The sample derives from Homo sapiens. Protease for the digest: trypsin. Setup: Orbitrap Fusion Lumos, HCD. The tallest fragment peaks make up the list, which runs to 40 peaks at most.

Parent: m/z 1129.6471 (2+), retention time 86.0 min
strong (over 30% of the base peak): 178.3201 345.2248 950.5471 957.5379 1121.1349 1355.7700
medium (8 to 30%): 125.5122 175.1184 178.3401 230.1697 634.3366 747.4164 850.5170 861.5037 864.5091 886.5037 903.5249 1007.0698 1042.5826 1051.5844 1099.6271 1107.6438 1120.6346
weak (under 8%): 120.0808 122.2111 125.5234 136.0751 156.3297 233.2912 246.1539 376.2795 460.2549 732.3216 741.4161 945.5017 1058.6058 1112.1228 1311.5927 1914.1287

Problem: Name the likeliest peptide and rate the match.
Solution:
* [+229.1629]-EAGFLRPVTIFGPIADVAR	0.99

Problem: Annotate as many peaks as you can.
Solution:
120.08,F immonium
175.12,y1
230.17,whole tag
246.15,y2
345.22,y3
460.25,y4
634.34,b4
741.42,y7
747.42,b5
864.51,b14++
886.50,y16++
903.52,b6
945.50,y9
950.55,y18++
957.54,b16++
1007.07,b17++
1042.58,b18++
1058.61,y10
1099.63,b8
1120.63,p-H2O++
1121.13,p-NH3++
1355.77,y13

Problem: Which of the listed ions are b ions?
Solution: b4, b5, b6, b8, b14, b16, b17 and b18.